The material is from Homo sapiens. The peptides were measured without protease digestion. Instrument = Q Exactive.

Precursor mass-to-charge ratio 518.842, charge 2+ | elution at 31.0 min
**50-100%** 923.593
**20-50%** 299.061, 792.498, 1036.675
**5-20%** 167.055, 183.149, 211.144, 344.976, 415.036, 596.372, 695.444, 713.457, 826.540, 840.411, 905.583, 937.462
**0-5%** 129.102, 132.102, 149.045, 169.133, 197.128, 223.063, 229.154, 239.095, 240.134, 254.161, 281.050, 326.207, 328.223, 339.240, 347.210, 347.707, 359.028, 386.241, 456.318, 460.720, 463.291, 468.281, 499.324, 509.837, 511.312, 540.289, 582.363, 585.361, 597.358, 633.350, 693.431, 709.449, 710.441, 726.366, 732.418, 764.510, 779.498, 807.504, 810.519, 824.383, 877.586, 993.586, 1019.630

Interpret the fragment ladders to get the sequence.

Precursor m/z 518.842 at 2+ works out to 1035.669 Da neutral mass.

Reading the y ions from the C-terminus, with water plus a proton (19.018) as the start:
y1 132.102: +113.084 = L/I
y3 328.223: +196.121 = a gap (could be P + V, in either order)
y4 456.318: +128.095 = K
y5 585.361: +129.043 = E
y6 713.457: +128.096 = K
y7 826.540: +113.083 = L/I
y8 923.593: +97.053 = P
MH+ minus the last y ion: 113.08 = L/I

Beginning at a proton (1.007), read the b ions from the N-terminus:
b2 211.144: +210.137 = a gap (could be L/I + P, in either order)
b? 905.583: +694.439 = an open gap
From the last b ion to the whole peptide (MH+, less water): 113.08 = L/I

Result: LPLKEK[196.121]L, incomplete where a mass is shown. Mass does not tell L from I, so L stands for either.

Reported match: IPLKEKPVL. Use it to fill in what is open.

PV weighs 196.121, for the gap of 196.121.
Peptide mass: 1035.669 Da (calculated).

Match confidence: near certain
Ions assigned:
132.10,y(1)
328.22,y(3)
456.32,y(4)
585.36,y(5)
713.46,y(6)
826.54,y(7)
923.59,y(8)
211.14,b(2)
905.58,b(8)
695.44,y(6)-H2O
183.15,a(2)
877.59,a(8)
509.84,precursor-H2O^2
1036.68,precursor
339.24,int(PLK)
386.24,int(KEK)
468.28,int(PLKE)
499.32,int(LKEK)
693.43,int(PLKEKP)
Apparently also in the isolation window: VPNWHRDL [z=2] - b(2) 197.13, y(4) 540.29, y(5) 726.37, y(6) 840.41, y(7) 937.46